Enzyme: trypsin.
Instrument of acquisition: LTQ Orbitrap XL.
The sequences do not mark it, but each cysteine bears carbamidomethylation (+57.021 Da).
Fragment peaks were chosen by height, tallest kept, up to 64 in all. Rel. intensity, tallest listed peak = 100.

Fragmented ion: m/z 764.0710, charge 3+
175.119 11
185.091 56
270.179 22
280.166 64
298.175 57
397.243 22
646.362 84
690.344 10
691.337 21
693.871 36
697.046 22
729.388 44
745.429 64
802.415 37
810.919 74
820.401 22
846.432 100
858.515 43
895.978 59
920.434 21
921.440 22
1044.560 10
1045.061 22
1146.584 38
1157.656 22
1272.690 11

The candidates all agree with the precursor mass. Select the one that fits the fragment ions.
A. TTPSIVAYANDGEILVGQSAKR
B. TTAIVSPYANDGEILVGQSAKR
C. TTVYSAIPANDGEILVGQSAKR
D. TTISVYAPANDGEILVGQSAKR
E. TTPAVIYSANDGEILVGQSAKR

Result: A, TTPSIVAYANDGEILVGQSAKR.

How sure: 0.99
Fragment annotation: {"y16²⁺": 846.432, "y6": 646.362, "y15²⁺": 810.919, "int. PSI-H2O": 280.166, "y7": 745.429, "y17²⁺": 895.978, "int. PSI": 298.175, "b2-H2O": 185.091, "y14²⁺": 729.388, "y8": 858.515, "y13²⁺": 693.871, "y11": 1157.656, "int. LVG": 270.179, "y20²⁺+i": 1045.061, "int. PSIV": 397.243, "y1": 175.119, "y12": 1272.690, "y20²⁺": 1044.560}